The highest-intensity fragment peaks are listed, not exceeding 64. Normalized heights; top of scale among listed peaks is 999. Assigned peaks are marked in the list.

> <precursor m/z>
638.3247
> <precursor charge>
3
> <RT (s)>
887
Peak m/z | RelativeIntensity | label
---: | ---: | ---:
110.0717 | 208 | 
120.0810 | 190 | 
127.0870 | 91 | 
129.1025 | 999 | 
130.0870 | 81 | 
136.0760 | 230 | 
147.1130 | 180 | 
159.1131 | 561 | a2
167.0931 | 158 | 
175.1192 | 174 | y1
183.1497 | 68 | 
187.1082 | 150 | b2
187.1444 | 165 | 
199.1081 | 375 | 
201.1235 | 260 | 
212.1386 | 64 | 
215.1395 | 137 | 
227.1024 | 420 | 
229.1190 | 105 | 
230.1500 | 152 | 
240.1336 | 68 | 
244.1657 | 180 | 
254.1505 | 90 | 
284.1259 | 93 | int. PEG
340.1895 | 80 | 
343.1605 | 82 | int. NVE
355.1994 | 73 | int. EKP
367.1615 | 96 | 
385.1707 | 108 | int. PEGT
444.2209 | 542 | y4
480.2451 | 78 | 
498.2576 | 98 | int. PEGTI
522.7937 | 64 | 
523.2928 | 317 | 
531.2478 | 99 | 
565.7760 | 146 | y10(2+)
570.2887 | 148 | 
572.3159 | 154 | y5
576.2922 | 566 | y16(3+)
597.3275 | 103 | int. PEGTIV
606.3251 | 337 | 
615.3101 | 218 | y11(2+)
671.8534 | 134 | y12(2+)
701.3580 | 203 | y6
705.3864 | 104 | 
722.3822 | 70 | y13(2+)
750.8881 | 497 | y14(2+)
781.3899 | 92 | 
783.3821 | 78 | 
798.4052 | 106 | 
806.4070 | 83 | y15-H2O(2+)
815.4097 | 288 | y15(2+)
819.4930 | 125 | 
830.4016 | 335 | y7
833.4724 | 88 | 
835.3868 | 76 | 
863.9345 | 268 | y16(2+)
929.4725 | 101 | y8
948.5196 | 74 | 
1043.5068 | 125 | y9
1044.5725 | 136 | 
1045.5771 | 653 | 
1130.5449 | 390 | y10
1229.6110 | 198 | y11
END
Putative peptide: SVPEGTIVSNVEEKPGDR
Reliability: 99%
Chemical formula: C80H133N23O31
Theoretical neutral mass: 1911.9538 Da
Explained intensity: 45%
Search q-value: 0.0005
Protein match: Large ribosomal subunit protein uL2B (RPL2B, P0CX46)
Location: 106-123
Protein's organism: Saccharomyces cerevisiae
Precursor neutral mass: 1911.952 Da
Cleavage: one end was not made by the enzyme

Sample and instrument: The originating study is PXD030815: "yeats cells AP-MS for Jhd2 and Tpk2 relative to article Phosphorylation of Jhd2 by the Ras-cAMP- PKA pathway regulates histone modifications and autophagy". The material is from Saccharomyces cerevisiae. Recorded for this sample: material: affinity-purified protein complexes from cell lysate; medium: YPD rich medium; time: grown to OD600 1.0; extract: anti-FLAG or IgG bead affinity purification, on-bead trypsin digest. The peptides come from proteins digested with trypsin. Run on Q Exactive HF, fragmented with HCD.